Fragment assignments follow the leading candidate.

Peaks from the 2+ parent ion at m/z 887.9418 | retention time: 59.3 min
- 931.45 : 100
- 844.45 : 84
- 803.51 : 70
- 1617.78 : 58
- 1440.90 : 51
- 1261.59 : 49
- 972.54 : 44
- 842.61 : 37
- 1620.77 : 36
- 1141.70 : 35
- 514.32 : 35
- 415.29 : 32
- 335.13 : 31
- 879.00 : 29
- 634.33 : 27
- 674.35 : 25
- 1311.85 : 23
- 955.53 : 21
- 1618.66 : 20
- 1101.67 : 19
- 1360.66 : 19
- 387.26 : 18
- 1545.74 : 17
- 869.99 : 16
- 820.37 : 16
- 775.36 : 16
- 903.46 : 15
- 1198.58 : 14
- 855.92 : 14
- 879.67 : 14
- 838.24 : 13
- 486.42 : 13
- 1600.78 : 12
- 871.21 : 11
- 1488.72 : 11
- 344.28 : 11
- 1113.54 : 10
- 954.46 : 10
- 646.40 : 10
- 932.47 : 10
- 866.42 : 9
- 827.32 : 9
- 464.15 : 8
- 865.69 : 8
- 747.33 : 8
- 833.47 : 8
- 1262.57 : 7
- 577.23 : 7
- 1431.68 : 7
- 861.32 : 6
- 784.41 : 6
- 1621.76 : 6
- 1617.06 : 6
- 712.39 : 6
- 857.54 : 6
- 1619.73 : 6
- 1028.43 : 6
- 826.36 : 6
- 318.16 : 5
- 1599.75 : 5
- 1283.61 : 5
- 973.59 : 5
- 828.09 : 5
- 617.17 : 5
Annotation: [(335.13, "y2"), (464.15, "y3"), (577.23, "y4"), (634.33, "y5"), (747.33, "y6"), (844.45, "y7"), (972.54, "y8"), (1101.67, "y9"), (1261.59, "y10"), (1360.66, "y11"), (1431.68, "y12"), (1488.72, "y13"), (344.28, "b2"), (415.29, "b3"), (514.32, "b4"), (674.35, "b5"), (803.51, "b6"), (931.45, "b7"), (1028.43, "b8"), (1141.70, "b9"), (1198.58, "b10"), (1311.85, "b11"), (1440.90, "b12"), (1600.78, "b13"), (318.16, "y2-NH3"), (617.17, "y5-NH3"), (826.36, "y7-H2O"), (954.46, "y8-H2O"), (955.53, "y8-NH3"), (387.26, "a3"), (486.42, "a4"), (646.40, "a5"), (775.36, "a6"), (903.46, "a7"), (879.00, "prec-H2O^2"), (932.47, "b7 M+1"), (973.59, "y8 M+1"), (1262.57, "y10 M+1")]
Leading candidate: [+229.1629]-GGAVC[+57.0215]EQPLGLEC[+57.0215]R
Confidence: high, 99%
Close rivals: none close
PTMs: a TMT 6/10/11-plex tag on the N-terminus, carbamidomethylation on C5 and carbamidomethylation on C13 | Formula: C70[13C]4H124N21[15N]O24S2 | Theoretical neutral mass: 1773.8705 Da | Precursor mass error: -0.8 ppm | Protein match: Mucin-5B (MUC5B, Q9HC84) | Protein's organism: Homo sapiens | Order not shown by the fragments: none

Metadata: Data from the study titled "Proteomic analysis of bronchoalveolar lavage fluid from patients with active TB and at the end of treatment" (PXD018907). The biological material was derived from Homo sapiens. The digest was prepared with trypsin. Run on Orbitrap Fusion Lumos, fragmented with CID. The fragment scans are low resolution (about ±0.5 m/z).